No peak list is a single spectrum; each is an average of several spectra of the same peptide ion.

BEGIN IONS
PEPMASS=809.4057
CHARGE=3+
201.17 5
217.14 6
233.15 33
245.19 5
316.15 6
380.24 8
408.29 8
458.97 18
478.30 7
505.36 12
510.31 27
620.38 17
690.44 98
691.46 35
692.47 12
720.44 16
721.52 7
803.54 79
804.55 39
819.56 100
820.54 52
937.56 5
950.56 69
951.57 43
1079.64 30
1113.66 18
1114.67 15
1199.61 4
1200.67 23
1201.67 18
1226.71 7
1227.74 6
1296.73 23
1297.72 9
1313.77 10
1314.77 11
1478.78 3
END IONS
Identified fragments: y(6) (690.44); y(7) (803.54); y(8) (950.56); y(9) (1113.66); y(10) (1200.67); b(5) (510.31); b(7) (720.44); b(8) (819.56); b(9)++ (458.97); b(10) (1079.64); b(11) (1226.71); b(12) (1313.77); y(6) isotope (691.46); b(7) isotope (721.52); b(8) isotope (820.54); y(8) isotope (951.57); y(9) isotope (1114.67); y(10) isotope (1201.67); b(11) isotope (1227.74)
Proposed peptide: DSGLHPLVPYFSYFIADEVTR, probability 99%
Modifications: none
Elemental formula: C114H164N26O33
Theoretical neutral mass: 2425.1954 Da
Intensity explained: 76%
Backbone bonds with an ion: 10 of 20
Order not shown by the fragments: D1-H5, P6-L7, A16-R21

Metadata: In terms of species, the sample is from Zea mays. Fragmentation used: HCD. Fragment masses are of low resolution, good to about 0.5 m/z.